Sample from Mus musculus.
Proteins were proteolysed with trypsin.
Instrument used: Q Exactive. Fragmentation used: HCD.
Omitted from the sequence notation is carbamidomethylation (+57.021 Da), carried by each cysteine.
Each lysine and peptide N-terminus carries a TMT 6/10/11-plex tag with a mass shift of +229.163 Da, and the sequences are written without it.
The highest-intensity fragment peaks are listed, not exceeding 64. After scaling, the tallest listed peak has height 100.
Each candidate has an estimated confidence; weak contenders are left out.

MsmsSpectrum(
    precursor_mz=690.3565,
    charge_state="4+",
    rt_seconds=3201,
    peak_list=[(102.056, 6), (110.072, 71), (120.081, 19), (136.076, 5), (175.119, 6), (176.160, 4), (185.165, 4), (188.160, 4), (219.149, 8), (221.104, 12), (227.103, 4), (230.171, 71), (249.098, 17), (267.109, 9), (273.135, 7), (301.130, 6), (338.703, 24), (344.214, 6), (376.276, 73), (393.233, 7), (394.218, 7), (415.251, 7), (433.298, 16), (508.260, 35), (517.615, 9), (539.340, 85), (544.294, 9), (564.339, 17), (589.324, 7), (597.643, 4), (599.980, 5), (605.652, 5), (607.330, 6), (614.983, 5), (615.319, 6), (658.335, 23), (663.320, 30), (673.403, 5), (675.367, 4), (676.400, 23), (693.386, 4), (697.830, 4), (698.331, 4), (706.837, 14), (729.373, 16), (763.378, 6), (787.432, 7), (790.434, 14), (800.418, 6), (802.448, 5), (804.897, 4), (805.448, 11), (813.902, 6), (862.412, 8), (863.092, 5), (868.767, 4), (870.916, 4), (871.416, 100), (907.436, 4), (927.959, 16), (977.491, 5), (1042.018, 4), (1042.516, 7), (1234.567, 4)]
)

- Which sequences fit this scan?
  YDVGGGERFDSLTDLVEHYK
Confidence: 0.99

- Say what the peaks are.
  m/z 376.276: y1
m/z 539.340: y2
m/z 676.400: y3
m/z 338.703: y3^2+
m/z 805.448: y4
m/z 393.233: b1
m/z 508.260: b2
m/z 607.330: b3
m/z 907.436: b7
m/z 663.320: b10^2+
m/z 706.837: b11^2+
m/z 763.378: b12^2+
m/z 813.902: b13^2+
m/z 871.416: b14^2+
m/z 927.959: b15^2+
m/z 977.491: b16^2+
m/z 1042.018: b17^2+
m/z 787.432: y4-H2O
m/z 394.218: y4-H2O^2+
m/z 589.324: b3-H2O
m/z 697.830: b11-H2O^2+
m/z 804.897: b13-H2O^2+
m/z 862.412: b14-H2O^2+
m/z 249.098: int. EH-H2O
m/z 267.109: int. EH
m/z 273.135: int. HY-CO
m/z 301.130: int. HY
m/z 102.056: imm E
m/z 110.072: imm H
m/z 120.081: imm F
m/z 136.076: imm Y
m/z 230.171: tag ion
m/z 698.331: b11-H2O^2+ isotope
m/z 1042.516: b17^2+ isotope

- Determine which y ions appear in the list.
  y1, y2, y3 and y4.